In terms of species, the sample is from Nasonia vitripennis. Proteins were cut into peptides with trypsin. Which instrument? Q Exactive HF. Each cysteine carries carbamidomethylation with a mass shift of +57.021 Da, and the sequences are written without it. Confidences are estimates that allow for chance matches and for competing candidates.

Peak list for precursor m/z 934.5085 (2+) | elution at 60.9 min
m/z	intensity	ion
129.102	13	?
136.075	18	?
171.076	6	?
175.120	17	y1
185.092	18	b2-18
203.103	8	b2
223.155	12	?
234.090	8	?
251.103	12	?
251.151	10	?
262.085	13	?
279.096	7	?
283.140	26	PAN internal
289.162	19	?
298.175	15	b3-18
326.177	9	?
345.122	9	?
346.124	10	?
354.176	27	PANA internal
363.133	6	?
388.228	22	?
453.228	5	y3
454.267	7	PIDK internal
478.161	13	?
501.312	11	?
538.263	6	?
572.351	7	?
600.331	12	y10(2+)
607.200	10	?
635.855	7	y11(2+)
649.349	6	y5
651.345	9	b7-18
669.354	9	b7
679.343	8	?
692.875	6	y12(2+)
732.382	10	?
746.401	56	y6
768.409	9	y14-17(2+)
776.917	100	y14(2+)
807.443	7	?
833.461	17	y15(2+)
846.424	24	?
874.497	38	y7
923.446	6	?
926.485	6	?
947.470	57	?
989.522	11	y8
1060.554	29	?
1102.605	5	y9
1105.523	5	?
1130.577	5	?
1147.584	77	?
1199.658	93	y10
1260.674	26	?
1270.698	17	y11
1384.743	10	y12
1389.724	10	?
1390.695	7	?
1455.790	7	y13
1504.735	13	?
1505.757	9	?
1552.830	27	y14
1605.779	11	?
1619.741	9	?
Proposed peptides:
1. TTLPANAPIDKPPVFMR, confident, 99%
Elemental formula: C85H138N22O23S
Monoisotopic mass: 1867.0026 Da
Precursor mass error: -0.1 ppm
Explained intensity: 51%
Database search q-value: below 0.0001